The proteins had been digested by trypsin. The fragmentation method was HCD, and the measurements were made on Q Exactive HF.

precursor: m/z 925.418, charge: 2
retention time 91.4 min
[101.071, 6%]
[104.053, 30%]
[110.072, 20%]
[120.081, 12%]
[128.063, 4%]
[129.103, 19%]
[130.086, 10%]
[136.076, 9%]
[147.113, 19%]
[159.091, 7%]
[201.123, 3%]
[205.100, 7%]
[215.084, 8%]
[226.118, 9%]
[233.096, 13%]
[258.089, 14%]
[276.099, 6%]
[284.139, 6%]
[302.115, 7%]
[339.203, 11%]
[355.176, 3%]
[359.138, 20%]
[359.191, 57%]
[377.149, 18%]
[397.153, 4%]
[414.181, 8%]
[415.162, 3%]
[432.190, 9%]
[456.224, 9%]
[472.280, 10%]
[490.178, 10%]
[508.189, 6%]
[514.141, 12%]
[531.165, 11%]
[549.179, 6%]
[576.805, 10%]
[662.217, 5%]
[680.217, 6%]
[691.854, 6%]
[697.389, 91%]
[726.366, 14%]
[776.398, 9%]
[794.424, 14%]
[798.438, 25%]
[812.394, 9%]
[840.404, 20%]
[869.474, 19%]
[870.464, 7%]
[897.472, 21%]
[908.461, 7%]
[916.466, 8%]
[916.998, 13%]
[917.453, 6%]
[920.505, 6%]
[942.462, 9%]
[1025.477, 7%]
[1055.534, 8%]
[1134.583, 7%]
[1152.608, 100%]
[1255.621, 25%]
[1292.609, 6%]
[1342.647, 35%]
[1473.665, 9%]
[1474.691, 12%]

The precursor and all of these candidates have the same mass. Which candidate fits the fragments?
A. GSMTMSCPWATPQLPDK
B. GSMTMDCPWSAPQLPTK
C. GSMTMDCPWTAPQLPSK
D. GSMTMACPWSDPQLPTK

A; GSMTMSCPWATPQLPDK.

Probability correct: 0.99
Peak assignments: 101.071 imm. Q; 104.053 imm. M; 129.103 y1-H2O; 130.086 y1-NH3; 147.113 y1; 159.091 imm. W; 205.100 MT-CO internal; 215.084 MT-H2O internal; 226.118 PQ internal; 233.096 MT internal; 258.089 b3-H2O; 276.099 b3; 284.139 PW internal; 339.203 PQL internal; 355.176 PWA internal; 359.138 b4-H2O; 359.191 y3; 377.149 b4; 456.224 PWAT internal; 472.280 y4; 490.178 b5-H2O; 508.189 b5; 576.805 y10^2; 680.217 b7-H2O; 697.389 y6; 798.438 y7; 869.474 y8; 1134.583 y10-H2O; 1152.608 y10; 1255.621 y11; 1342.647 y12; 1473.665 y13